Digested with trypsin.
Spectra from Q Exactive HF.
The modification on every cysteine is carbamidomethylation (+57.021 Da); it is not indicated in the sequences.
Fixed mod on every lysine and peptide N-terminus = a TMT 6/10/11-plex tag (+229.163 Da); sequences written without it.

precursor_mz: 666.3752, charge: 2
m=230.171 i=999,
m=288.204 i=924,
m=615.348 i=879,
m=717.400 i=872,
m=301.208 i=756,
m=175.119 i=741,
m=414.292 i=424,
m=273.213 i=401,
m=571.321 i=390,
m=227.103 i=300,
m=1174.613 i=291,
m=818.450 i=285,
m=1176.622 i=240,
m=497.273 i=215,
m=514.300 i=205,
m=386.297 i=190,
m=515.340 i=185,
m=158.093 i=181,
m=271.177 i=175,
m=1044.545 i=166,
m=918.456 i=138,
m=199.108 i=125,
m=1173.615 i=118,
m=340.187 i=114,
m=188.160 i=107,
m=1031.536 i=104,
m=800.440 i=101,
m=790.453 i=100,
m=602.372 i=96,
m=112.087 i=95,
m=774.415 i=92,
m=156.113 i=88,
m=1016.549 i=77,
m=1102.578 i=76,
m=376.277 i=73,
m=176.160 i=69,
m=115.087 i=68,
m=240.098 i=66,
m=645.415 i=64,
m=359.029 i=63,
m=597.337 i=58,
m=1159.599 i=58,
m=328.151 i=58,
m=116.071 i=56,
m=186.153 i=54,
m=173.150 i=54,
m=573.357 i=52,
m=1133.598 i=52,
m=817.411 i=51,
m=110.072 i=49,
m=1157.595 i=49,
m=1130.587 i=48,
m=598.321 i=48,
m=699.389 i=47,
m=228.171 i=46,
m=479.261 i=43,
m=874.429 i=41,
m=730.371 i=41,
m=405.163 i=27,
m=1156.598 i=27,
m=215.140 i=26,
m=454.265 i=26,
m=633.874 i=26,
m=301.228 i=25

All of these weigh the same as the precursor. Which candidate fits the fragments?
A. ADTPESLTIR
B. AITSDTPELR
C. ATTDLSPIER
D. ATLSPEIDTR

(B)
Ion matches (b and y): 5 for A, 15 for B, 5 for C and 7 for D.

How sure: confident, 99%
Fragment annotation:
175.119: y1
288.204: y2
514.300: y4
615.348: y5
730.371: y6
817.411: y7
918.456: y8
1031.536: y9
301.208: b1
414.292: b2
515.340: b3
602.372: b4
717.400: b5
818.450: b6
1044.545: b8
158.093: y1-NH3
271.177: y2-NH3
497.273: y4-NH3
597.337: y5-H2O
598.321: y5-NH3
699.389: b5-H2O
800.440: b6-H2O
273.213: a1
386.297: a2
790.453: a6
1016.549: a8
199.108: int. TP
215.140: int. IT
227.103: int. PE
328.151: int. TPE
340.187: int. PEL
405.163: int. TSDT
112.087: imm. R-NH3
230.171: cleaved tag